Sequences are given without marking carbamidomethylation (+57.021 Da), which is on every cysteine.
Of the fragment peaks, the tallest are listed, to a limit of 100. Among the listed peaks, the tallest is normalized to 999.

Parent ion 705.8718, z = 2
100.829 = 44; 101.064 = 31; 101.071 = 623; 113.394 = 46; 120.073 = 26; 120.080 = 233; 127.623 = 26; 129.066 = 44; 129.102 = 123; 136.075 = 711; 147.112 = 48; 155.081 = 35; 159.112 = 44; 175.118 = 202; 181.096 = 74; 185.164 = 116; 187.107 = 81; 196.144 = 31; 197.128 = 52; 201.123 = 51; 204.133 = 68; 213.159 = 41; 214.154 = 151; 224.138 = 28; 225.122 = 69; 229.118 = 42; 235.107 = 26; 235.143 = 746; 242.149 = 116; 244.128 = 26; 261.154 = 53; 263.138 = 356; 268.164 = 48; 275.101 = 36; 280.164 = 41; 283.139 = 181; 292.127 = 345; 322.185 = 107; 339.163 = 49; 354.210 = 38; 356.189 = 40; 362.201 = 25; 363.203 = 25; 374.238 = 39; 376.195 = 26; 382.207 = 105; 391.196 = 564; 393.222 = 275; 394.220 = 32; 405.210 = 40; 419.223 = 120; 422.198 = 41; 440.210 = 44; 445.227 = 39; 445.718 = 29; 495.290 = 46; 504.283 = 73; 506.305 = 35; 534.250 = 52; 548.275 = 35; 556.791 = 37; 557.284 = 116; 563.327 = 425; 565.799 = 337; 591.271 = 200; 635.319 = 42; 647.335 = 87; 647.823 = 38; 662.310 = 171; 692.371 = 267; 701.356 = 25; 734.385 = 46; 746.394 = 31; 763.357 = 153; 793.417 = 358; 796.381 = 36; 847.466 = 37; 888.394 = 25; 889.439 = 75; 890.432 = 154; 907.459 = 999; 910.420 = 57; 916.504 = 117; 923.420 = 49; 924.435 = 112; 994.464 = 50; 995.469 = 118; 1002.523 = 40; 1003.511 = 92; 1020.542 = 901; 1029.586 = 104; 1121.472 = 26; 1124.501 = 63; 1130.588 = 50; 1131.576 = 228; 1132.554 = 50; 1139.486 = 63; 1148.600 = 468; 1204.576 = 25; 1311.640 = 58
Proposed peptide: VYQLNTEGIAFR (prob. 99%)
Modifications: none
Elemental formula: C64H99N17O19
Calculated monoisotopic mass: 1409.7303 Da
Mass error: -0.9 ppm
Bond coverage: 10 of 11
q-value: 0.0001
Fragment ions:
immonium Q	101.071
immonium F	120.080
immonium Y	136.075
y1	175.118
int QL-CO	214.154
a2	235.143
int QL	242.149
b2	263.138
int YQ	292.127
y2	322.185
int QLN	356.189
a3	363.203
y3-NH3	376.195
b3	391.196
y3	393.222
int YQL	405.210
y8-H2O²⁺	445.227
y8-NH3²⁺	445.718
b4	504.283
y4	506.305
y5	563.327
y10-H2O²⁺	565.799
y11-H2O²⁺	647.335
y11-NH3²⁺	647.823
y6	692.371
b6-H2O	701.356
y7	793.417
y8-NH3	890.432
y8	907.459
y9-H2O	1002.523
y9-NH3	1003.511
y9	1020.542
y10-H2O	1130.588
y10-NH3	1131.576
y10	1148.600

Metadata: The sample material stems from Marchantia polymorpha. Conditions of this sample: run type: fraction series; material: thallus with rhizoids; pooled conditions: Tak-1, Tak-2, Mpfer-1, Mpmri-1; extract: strong cation exchange fractionation; fraction: SCX fraction 7. The peptides result from digestion with trypsin. MS2 spectra: HCD, acquired on Q Exactive Plus.